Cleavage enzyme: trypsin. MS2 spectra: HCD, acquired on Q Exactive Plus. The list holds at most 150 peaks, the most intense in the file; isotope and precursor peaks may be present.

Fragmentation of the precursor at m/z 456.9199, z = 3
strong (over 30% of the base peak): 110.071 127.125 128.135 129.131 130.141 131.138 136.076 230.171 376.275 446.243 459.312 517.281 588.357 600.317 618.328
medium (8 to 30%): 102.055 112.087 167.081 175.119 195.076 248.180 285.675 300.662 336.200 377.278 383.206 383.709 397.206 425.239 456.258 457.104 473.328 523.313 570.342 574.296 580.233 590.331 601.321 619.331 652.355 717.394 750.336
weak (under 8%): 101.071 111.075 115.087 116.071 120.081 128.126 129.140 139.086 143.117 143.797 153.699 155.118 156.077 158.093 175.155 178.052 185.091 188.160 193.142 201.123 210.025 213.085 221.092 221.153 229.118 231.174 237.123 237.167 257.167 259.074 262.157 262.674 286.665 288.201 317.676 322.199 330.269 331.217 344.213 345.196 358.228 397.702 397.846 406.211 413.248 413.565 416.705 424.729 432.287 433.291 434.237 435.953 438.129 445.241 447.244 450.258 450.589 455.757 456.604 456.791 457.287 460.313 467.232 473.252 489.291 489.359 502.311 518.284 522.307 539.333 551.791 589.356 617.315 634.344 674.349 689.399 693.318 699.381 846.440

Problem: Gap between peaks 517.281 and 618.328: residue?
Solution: The spacing comes out at 101.047. That corresponds to threonine (T), residue mass 101.048.

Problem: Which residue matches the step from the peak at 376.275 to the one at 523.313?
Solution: The interval measures 147.038 and matches methionine (M) with oxidation, residue mass 147.035.

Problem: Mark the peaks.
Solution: [(376.275, "y1 +K(tmt)"), (523.313, "y2 +M(ox)"), (262.157, "y2^2"), (652.355, "y3 +E"), (331.217, "b1 +(tmt)-T"), (446.243, "b2 +D"), (517.281, "b3 +A"), (618.328, "b4 +T"), (717.394, "b5 +V"), (846.440, "b6 +E"), (459.312, "y2-CH4SO"), (588.357, "y3-CH4SO"), (634.344, "y3-H2O"), (317.676, "y3-H2O^2"), (600.317, "b4-H2O"), (699.381, "b5-H2O"), (489.291, "a3"), (590.331, "a4"), (689.399, "a5"), (102.055, "imm E"), (230.171, "cleaved tag"), (127.125, "reporter ion"), (128.126, "reporter ion"), (128.135, "reporter ion"), (129.131, "reporter ion"), (129.140, "reporter ion"), (130.141, "reporter ion"), (131.138, "reporter ion"), (231.174, "cleaved tag isotope"), (377.278, "y1 isotope"), (447.244, "b2 isotope"), (460.313, "y2-CH4SO isotope"), (518.284, "b3 isotope"), (589.356, "y3-CH4SO isotope"), (601.321, "b4-H2O isotope"), (619.331, "b4 isotope")]

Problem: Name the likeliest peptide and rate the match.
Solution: (tmt)-TDATVEM(ox)K(tmt), 99%